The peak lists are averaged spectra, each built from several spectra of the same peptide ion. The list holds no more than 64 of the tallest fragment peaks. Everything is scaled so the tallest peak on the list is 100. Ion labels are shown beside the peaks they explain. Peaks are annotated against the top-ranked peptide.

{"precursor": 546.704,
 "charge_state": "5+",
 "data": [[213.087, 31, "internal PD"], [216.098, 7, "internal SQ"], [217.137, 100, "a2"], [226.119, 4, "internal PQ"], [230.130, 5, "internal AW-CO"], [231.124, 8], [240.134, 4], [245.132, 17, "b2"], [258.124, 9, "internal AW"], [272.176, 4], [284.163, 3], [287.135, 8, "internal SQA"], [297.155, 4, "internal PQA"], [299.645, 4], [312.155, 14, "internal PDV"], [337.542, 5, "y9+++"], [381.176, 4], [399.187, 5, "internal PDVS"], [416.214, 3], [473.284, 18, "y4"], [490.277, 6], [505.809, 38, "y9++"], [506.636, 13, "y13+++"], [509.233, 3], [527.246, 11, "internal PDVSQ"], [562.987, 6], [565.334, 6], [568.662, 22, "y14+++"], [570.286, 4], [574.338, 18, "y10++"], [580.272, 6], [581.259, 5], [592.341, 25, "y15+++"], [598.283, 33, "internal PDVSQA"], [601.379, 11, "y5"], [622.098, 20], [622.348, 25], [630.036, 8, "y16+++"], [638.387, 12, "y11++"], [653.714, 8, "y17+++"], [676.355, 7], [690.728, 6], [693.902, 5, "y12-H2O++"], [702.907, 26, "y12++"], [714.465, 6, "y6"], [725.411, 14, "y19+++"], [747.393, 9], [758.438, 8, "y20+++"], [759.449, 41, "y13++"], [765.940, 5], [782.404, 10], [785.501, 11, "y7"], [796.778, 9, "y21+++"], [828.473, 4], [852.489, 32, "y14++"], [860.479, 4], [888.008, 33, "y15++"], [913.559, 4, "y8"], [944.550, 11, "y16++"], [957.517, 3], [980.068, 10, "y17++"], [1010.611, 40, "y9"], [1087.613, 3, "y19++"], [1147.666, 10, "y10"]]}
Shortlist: {"MIPDVSQALAWLEKHPQALKGIQR": 0.99}
PTMs: none | Monoisotopic mass: 2728.4847 Da | From protein: Glutamate--cysteine ligase (gshA, P0A6W9) | Residues: 1-24

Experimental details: Sample species: Escherichia coli. Fragmentation technique: HCD.